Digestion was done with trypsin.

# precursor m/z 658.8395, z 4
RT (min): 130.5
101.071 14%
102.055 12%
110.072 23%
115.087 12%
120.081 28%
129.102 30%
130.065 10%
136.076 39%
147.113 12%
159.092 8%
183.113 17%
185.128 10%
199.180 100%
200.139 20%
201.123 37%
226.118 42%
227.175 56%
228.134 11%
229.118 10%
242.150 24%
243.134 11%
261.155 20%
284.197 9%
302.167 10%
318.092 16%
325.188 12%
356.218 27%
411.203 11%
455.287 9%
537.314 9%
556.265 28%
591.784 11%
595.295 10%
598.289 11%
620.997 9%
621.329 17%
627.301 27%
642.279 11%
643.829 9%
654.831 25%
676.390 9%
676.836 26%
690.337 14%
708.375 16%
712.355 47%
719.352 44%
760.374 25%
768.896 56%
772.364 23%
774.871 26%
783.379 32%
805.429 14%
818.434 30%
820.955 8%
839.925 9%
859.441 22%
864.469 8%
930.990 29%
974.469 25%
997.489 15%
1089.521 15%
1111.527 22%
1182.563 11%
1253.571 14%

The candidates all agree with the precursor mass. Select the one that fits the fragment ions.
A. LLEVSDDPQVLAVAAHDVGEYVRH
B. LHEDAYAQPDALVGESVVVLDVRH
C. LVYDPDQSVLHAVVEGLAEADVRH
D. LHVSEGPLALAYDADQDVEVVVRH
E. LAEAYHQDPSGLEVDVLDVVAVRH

Option A: LLEVSDDPQVLAVAAHDVGEYVRH. For the b and y ions, the match counts are 20 for A, 2 for B, 1 for C, 0 for D and 1 for E.

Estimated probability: 99%
Annotation:
| m/z | ion |
|---|---|
| 101.071 | Q immonium |
| 102.055 | E immonium |
| 110.072 | H immonium |
| 136.076 | Y immonium |
| 185.128 | int. LA |
| 199.180 | a2 |
| 200.139 | int. QV-CO |
| 201.123 | int. EV-CO |
| 226.118 | int. PQ |
| 227.175 | b2 |
| 228.134 | int. QV |
| 229.118 | int. EV |
| 242.150 | int. AVA |
| 243.134 | int. LE |
| 284.197 | int. VLA |
| 318.092 | int. SDD |
| 325.188 | int. PQV |
| 356.218 | b3 |
| 455.287 | b4 |
| 556.265 | y9^2 |
| 591.784 | y10^2 |
| 620.997 | y17^3 |
| 621.329 | y17^3+i |
| 627.301 | y11^2 |
| 676.836 | y12^2 |
| 712.355 | y13^2 |
| 760.374 | y6 |
| 768.896 | y14^2 |
| 772.364 | b7 |
| 818.434 | y15^2 |
| 859.441 | y7 |
| 930.990 | y17^2 |
| 974.469 | y8 |
| 997.489 | b9 |
| 1089.521 | y20^2 |
| 1111.527 | y9 |
| 1182.563 | y10 |